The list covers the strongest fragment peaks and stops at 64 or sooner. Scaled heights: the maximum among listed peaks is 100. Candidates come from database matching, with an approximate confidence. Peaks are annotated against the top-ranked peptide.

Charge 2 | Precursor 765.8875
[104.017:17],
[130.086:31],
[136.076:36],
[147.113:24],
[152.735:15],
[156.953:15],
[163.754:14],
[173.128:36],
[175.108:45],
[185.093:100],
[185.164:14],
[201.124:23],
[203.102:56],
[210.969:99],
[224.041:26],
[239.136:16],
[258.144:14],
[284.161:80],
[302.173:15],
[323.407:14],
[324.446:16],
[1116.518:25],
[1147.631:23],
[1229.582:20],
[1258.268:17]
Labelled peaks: b2-H2O 185.093, b3-H2O 284.161, b2 203.102, a2 175.108, imm. Y 136.076, int(TV-CO) 173.128, y1-NH3 130.086, y9 1116.518, y1 147.113, int(TV) 201.124, b3 302.173, y2-H2O 258.144
Best candidate: TTVLDNISYTFEK
ID confidence: very likely, 90%
Modifications: none | Chemical formula: C69H107N15O24 | Theoretical neutral mass: 1529.7613 Da | Cleavages seen: 4 of 12 | Measured neutral mass: 1529.760 Da

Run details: The sample material stems from Bacillus subtilis subsp. subtilis str. 168. Sample conditions: strain: 168. Digestion enzyme: trypsin. Run on Q Exactive.